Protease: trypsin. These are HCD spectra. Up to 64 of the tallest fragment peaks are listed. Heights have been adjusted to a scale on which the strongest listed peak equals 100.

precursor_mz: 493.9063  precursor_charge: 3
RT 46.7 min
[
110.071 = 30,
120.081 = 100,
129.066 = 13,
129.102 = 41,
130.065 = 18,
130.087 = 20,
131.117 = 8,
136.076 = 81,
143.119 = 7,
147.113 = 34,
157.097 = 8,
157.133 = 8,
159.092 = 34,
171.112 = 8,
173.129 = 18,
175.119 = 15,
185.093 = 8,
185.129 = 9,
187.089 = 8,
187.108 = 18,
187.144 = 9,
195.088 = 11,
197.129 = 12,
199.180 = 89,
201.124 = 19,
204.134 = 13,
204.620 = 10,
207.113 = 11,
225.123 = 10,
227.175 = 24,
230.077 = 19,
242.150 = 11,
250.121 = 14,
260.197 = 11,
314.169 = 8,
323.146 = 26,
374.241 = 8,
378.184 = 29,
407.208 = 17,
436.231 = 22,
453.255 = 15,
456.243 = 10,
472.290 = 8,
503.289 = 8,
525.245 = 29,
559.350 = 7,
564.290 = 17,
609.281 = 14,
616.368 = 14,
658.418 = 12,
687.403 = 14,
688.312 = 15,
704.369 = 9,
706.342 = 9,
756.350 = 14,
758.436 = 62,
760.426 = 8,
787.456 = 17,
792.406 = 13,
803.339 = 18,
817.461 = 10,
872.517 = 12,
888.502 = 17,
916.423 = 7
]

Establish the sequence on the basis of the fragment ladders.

The precursor ion at m/z 493.9063 carries charge 3+, so its neutral mass is 1478.697 Da.

From a start of water plus a proton (19.018), the y ions read from the C-terminal end:
y1 147.113: +128.095 = K
y2 250.121: +103.008 = C
y? 378.184: +128.063 = a gap consistent with Q, or A + G
y? 525.245: +147.061 = F
y? 688.312: +163.067 = Y
y? 803.339: +115.027 = D
y? 916.423: +113.084 = L/I
End of the y ladder to MH+: 563.28 = residues left unassigned

The b series goes from the N-terminus, and its starting value is a proton (1.007):
b2 195.088: +194.081 = a gap consistent with G + H
b3 323.146: +128.058 = Q
b4 436.231: +113.085 = L/I
b5 564.290: +128.059 = Q
b7 792.406: +228.116 = a gap consistent with D + L/I, or E + V

From these steps alone: [194.081 Da]QLQLDYF[128.063 Da]CK. Leu and Ile weigh the same, so both are written L.

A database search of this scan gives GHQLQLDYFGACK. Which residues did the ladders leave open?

194.081 = GH (calculated 194.080)
128.063 = GA (calculated 128.059)
Whole peptide: calculated 1478.698 Da, measured 1478.697.

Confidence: 99%
Peak labels: imm H (110.071), imm F (120.081), y1-H2O (129.102), y1-NH3 (130.087), imm Y (136.076), y1 (147.113), b2 (195.088), y2 (250.121), b3 (323.146), y4 (378.184), b4 (436.231), y5 (525.245), b5 (564.290), y6 (688.312), b7 (792.406), y7 (803.339), y8 (916.423)